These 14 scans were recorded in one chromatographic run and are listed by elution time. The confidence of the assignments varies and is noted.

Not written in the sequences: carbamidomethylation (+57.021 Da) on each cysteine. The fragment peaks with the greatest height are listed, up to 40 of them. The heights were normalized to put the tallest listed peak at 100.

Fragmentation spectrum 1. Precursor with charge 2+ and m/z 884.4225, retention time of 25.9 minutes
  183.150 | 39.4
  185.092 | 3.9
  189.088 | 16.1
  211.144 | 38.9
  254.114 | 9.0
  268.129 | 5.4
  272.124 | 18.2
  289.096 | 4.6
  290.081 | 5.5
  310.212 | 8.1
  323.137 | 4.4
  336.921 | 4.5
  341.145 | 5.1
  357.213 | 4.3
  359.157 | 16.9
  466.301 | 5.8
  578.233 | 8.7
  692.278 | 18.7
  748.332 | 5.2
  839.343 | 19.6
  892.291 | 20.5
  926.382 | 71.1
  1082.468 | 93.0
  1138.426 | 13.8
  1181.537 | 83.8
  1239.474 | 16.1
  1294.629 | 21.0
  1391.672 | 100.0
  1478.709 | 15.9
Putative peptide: TSTSPIVK(fo)SFNRNEC
Reliability: strong
Calculated mass: 1766.8257 Da
Fragment assignments:
y4+: 578.23
y5+: 692.28
y6+: 839.34
y7+: 926.38
y8+: 1082.47
y9+: 1181.54
y10+: 1294.63
y11+: 1391.67
y12+: 1478.71
b2+: 189.09
y2-H2O+: 290.08
b3-H2O+: 272.12
b4-H2O+: 359.16
PI-CO internal: 183.15
SP internal: 185.09
PI internal: 211.14
PIV internal: 310.21
PIVK(fo) internal: 466.30

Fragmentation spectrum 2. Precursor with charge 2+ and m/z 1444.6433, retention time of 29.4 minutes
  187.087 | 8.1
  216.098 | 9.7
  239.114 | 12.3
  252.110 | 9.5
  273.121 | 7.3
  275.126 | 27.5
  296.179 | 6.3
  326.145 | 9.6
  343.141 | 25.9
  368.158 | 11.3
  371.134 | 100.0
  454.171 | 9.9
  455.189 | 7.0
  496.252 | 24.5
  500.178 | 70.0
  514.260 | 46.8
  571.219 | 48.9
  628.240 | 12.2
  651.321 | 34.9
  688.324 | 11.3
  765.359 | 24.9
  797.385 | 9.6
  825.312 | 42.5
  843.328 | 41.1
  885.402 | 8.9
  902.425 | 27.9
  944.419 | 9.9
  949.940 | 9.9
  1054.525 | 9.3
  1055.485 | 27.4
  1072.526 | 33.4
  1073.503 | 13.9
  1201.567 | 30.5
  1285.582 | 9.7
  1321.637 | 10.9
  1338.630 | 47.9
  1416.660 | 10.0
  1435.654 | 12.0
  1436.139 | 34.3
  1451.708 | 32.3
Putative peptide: SN(-nh3)WEAGNTFTCSVLHEGLHNHHTEK
Reliability: moderate
Fragment assignments:
y4+: 514.26
y5+: 651.32
y6+: 765.36
y7+: 902.43
y9+: 1072.53
y10+: 1201.57
y11+: 1338.63
y12+: 1451.71
y16++: 949.94
b3+: 371.13
b4+: 500.18
b5+: 571.22
b6+: 628.24
b8+: 843.33
y4-H2O+: 496.25
y7-NH3+: 885.40
y9-H2O+: 1054.53
y9-NH3+: 1055.49
b8-H2O+: 825.31
a3+: 343.14
precursor-H2O++: 1435.65
precursor-NH3++: 1436.14
NT internal: 216.10
HT internal: 239.11
HN internal: 252.11
GNT internal: 273.12
HH internal: 275.13
HTE internal: 368.16

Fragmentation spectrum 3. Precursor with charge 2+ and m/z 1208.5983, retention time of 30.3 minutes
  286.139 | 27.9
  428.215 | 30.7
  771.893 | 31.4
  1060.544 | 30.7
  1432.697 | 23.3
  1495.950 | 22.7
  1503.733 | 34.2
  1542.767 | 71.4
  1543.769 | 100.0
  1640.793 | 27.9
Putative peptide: DGLAALAYHAGLSDSARDEVQQK selected as M+1
Reliability: strong
Calculated mass: 2414.1826 Da
Protein's organism: Homo sapiens
Fragment assignments:
y9+: 1060.54
y13+: 1432.70
y14+: 1503.73
y15+: 1640.79
b3+: 286.14
b5+: 428.22

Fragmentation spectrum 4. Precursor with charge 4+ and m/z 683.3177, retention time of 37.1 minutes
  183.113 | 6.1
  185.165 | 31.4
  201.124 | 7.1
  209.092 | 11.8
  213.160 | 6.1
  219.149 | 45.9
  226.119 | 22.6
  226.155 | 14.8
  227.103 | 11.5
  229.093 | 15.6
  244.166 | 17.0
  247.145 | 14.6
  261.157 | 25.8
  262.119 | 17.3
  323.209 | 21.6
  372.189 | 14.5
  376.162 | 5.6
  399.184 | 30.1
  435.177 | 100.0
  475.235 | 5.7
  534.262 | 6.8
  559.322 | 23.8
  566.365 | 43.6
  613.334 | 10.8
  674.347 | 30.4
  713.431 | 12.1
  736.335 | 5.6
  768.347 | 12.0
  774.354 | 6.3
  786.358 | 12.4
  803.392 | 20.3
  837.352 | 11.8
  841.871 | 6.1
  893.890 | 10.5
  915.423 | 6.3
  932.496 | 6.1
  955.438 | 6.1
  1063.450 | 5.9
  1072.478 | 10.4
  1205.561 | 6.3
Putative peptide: VFNNIGADLLTGSESENKEDGLQNK + a calcium ion in place of two protons (+37.947 Da) (site open)
Reliability: weak
Fragment assignments:
y2+: 261.16
y5+: 559.32
y6+: 674.35
y7+: 803.39
y15++: 837.35
y16++: 893.89
b2+: 247.15
b4+: 475.24
y3-NH3+: 372.19
y7-NH3+: 786.36
b18-H2O++: 955.44
a2+: 219.15
FNN internal: 376.16

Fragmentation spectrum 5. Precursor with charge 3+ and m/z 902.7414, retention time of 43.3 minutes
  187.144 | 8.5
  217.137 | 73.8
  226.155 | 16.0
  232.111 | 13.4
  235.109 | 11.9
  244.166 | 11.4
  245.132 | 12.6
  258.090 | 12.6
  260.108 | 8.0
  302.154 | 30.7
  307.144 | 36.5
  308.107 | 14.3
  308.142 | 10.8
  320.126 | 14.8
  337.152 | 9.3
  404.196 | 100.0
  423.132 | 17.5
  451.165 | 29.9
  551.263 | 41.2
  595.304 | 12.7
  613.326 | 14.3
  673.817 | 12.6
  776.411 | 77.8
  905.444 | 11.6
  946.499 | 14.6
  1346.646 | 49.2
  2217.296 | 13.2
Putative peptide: IMGFDFCVSSTNPSEQEPKFPCK selected as M+1
Reliability: strong
Calculated mass: 2704.1971 Da
Protein's organism: Homo sapiens
Fragment assignments:
y2+: 307.14
y3+: 404.20
y4+: 551.26
y6+: 776.41
y7+: 905.44
y11+: 1346.65
y11++: 673.82
b2+: 245.13
b3+: 302.15
a2+: 217.14
PK internal: 226.16
CV-CO internal: 232.11
PC internal: 258.09
CV internal: 260.11
FC internal: 308.11
GFD internal: 320.13
DFC internal: 423.13
MGFD internal: 451.17

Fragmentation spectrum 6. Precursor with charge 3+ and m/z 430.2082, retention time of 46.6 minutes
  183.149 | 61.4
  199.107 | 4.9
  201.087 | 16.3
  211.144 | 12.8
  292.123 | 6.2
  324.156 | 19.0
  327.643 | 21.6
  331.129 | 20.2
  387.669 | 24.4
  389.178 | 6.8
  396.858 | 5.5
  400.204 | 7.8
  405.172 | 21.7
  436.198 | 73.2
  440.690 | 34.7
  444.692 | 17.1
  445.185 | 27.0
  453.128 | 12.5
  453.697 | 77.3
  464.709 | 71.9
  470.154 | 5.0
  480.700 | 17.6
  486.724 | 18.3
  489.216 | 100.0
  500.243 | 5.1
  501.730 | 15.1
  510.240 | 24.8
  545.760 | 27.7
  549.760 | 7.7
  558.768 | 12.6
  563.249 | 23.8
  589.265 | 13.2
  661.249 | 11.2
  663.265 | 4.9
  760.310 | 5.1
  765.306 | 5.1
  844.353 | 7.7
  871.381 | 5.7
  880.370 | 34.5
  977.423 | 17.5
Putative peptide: TPLPPELADVQA + a calcium ion in place of two protons (+37.947 Da) (site open)
Reliability: weak
Fragment assignments:
y4+: 470.15
y8+: 880.37
y9+: 977.42
b2+: 199.11
y2-NH3+: 201.09
y4-NH3+: 453.13
y7-H2O+: 765.31

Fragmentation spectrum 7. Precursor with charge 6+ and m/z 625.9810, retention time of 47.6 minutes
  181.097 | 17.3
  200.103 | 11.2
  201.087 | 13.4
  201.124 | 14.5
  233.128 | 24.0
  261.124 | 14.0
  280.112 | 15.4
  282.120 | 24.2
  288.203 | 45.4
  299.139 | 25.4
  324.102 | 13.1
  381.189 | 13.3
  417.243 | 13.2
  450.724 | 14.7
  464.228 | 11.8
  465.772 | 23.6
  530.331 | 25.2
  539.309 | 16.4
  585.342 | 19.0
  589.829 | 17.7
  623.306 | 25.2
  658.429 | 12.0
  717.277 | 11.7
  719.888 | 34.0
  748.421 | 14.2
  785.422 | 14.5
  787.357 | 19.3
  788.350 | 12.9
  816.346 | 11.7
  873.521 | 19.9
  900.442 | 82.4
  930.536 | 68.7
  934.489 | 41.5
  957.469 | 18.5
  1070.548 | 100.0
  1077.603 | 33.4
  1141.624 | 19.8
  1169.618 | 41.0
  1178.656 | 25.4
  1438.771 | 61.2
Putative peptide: no confident match

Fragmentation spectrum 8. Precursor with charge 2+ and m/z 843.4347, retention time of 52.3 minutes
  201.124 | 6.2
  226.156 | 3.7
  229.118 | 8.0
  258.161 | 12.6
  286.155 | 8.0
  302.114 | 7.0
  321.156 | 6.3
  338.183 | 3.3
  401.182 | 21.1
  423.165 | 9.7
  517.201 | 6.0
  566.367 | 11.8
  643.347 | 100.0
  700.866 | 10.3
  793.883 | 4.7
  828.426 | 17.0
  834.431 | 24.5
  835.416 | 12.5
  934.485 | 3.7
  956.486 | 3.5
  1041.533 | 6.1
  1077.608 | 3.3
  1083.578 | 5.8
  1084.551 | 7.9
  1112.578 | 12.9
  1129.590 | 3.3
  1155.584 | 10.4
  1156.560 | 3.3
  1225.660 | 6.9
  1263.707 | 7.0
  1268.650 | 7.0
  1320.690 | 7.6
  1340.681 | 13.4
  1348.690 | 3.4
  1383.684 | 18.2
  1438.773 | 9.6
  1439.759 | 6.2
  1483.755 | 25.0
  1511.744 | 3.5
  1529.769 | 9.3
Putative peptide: VWDLAQQVVLSSYR + a sodium ion in place of a proton (+21.982 Da) (site open)
Reliability: very weak
Fragment assignments:
y2+: 338.18
y11+: 1263.71
y12++: 700.87
b2+: 286.16
b3+: 423.17
b12+: 1348.69
b13+: 1511.74
y2-NH3+: 321.16
y12-NH3+: 1383.68
a2+: 258.16
a12+: 1320.69
a13+: 1483.76
precursor-H2O++: 834.43

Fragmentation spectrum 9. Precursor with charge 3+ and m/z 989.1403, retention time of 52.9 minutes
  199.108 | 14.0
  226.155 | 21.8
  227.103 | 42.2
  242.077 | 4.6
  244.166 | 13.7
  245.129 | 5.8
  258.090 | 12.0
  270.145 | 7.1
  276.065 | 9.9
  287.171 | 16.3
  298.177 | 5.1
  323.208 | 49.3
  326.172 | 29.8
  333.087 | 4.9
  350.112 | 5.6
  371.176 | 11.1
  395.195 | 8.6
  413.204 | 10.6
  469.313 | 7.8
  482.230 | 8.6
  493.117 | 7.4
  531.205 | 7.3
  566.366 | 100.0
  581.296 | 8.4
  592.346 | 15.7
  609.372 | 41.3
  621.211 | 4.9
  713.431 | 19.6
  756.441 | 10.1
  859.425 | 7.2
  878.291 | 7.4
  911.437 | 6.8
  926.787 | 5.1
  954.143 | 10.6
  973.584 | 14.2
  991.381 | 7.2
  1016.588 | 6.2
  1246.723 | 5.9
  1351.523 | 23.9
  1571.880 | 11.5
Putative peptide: not identified

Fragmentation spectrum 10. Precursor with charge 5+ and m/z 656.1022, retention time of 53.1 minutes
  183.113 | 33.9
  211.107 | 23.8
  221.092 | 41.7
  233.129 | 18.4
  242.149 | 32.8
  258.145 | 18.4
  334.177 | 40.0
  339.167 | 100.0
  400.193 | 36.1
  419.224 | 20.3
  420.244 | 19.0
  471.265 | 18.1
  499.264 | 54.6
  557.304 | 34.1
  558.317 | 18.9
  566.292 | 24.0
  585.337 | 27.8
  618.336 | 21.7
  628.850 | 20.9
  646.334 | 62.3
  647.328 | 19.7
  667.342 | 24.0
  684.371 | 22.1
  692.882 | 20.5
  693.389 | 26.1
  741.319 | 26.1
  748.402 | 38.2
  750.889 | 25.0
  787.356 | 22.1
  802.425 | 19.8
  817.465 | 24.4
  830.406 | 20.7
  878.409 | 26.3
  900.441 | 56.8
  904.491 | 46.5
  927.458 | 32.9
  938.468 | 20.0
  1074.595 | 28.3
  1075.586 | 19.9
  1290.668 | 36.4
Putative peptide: QRDVFYEVLREWEDHHEEPGWDFEK selected as M+1
Reliability: weak
Fragment assignments:
y7+: 878.41
b3+: 400.19
b4+: 499.26
b5+: 646.33
y2-H2O+: 258.15
a4+: 471.27
a5+: 618.34

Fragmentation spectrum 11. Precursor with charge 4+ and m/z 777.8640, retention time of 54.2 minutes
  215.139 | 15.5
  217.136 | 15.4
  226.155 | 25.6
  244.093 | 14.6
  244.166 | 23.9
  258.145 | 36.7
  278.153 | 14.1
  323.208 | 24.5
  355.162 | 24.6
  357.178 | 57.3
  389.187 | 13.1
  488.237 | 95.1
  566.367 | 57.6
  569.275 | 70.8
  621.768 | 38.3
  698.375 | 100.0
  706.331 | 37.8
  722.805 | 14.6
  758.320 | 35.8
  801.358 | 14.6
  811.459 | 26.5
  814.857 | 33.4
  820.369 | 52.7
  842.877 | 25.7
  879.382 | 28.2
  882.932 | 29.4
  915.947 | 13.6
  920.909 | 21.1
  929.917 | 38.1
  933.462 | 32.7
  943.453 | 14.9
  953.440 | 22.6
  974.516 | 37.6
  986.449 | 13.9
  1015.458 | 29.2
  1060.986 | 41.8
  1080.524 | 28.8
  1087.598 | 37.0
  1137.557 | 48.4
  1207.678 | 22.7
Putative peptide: SSSGLLEWESKSDALETLGFLNHYQMK plus a calcium ion in place of two protons (+37.947 Da), site not determined
Reliability: weak
Fragment assignments:
y2+: 278.15
y4+: 569.28
y5+: 706.33
y6+: 820.37
y7+: 933.46
y8+: 1080.52
y9+: 1137.56
b13++: 722.81
b14++: 758.32
b15++: 814.86
b16++: 879.38
b17++: 929.92
b18++: 986.45
y3-NH3+: 389.19
b3-H2O+: 244.09
b17-H2O++: 920.91
SGL internal: 258.15

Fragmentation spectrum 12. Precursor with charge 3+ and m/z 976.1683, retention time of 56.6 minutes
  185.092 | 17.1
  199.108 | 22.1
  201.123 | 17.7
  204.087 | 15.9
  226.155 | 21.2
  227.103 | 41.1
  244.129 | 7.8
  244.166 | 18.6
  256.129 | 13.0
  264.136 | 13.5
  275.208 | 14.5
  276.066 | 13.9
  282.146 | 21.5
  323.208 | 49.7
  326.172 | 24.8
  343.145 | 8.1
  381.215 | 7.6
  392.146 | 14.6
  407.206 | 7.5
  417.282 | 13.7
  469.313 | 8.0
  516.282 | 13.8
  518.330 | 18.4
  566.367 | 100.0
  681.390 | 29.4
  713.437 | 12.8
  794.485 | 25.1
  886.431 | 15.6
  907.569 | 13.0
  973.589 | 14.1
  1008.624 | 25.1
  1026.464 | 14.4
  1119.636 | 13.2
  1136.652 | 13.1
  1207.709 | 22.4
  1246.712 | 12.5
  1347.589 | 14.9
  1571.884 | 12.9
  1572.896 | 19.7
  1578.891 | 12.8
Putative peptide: MKFDIFEDYASPTTAAQTLLYTAAKK selected as M+2
Reliability: strong
Calculated mass: 2923.4677 Da
Protein's organism: Homo sapiens
Fragment assignments:
y2+: 275.21
y4+: 417.28
y5+: 518.33
y6+: 681.39
y7+: 794.49
y8+: 907.57
y9+: 1008.62
y10+: 1136.65
y11+: 1207.71
b3+: 407.21
b8+: 1026.46
b11+: 1347.59
y10-NH3+: 1119.64
TAA internal: 244.13
ASP internal: 256.13
FED internal: 392.15

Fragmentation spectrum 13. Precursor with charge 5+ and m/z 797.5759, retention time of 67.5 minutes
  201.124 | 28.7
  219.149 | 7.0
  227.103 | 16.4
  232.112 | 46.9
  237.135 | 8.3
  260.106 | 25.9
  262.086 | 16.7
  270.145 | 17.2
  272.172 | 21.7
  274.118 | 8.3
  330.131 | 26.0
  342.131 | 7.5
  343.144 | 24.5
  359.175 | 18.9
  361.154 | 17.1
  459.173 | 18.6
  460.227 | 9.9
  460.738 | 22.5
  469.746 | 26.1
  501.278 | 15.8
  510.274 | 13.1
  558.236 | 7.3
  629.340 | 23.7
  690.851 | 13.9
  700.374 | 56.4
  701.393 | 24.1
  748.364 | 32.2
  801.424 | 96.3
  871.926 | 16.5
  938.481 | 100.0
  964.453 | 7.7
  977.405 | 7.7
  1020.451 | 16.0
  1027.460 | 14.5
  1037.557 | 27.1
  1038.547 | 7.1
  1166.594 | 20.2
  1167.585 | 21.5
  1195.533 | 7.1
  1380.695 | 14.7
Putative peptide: VTCVVVDISKDDPEVQFSWFVDDVEVHTAQTQPR with a potassium ion in place of a proton (+37.956 Da) (unlocalised)
Reliability: weak
Fragment assignments:
y2+: 272.17
y4+: 501.28
y5+: 629.34
y6+: 700.37
y7+: 801.42
y8+: 938.48
y8++: 469.75
y9+: 1037.56
y10+: 1166.59
y12+: 1380.70
y12++: 690.85
y13++: 748.36
b2+: 201.12
b3+: 361.15
b4+: 460.23
b20++: 1195.53
y8-H2O++: 460.74
y9-H2O++: 510.27
b3-H2O+: 343.14
b18-NH3++: 1020.45
PE internal: 227.10
CV-CO internal: 232.11
VH internal: 237.14
CV internal: 260.11
TC internal: 262.09
SW internal: 274.12
VDD internal: 330.13
DPE internal: 342.13
CVV internal: 359.18
DDVE internal: 459.17

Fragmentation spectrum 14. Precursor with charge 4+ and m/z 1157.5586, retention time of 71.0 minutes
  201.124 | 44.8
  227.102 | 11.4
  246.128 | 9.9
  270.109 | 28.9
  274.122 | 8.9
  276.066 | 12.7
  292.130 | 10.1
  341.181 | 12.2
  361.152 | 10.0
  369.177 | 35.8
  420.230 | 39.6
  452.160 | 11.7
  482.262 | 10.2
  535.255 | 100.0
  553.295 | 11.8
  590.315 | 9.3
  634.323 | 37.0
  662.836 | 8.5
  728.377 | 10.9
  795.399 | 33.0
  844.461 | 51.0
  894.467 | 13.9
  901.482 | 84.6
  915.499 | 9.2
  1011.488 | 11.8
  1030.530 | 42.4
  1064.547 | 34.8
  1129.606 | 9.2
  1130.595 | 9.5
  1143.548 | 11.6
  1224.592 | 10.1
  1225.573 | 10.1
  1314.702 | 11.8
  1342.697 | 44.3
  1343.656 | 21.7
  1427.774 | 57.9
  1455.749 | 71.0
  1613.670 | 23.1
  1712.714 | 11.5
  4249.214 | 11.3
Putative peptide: SIINSMLRDPSQIPDGVLANQVYQCIVNDCCYGPLVDCIK selected as M+2
Reliability: moderate
Close rivals: SIINSMLRDPSQIPDGVLAN(deam)QVYQCIVNDCCYGPLVDCIK selected as M+1 [very weak]
Protein's organism: Homo sapiens
Fragment assignments, taking the likeliest candidate:
y3+: 420.23
y4+: 535.26
y5+: 634.32
y7+: 844.46
y8+: 901.48
y9+: 1064.55
y10+: 1224.59
y13+: 1613.67
y14+: 1712.71
b2+: 201.12
b8+: 915.50
b9+: 1030.53
b12+: 1342.70
b13+: 1455.75
b13++: 728.38
b12-H2O++: 662.84
a13+: 1427.77
CI-CO internal: 246.13
PDG internal: 270.11
CI internal: 274.12
DC internal: 276.07
YQ internal: 292.13
PDGV internal: 369.18
YQC internal: 452.16
PDGVL internal: 482.26
PDGVLA internal: 553.30

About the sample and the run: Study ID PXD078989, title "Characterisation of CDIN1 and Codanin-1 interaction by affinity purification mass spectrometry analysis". Species: Homo sapiens. The sample: strain: HUDEP-2. Proteolytic enzyme: trypsin. The instrument in this experiment was Q Exactive; ions were fragmented by HCD.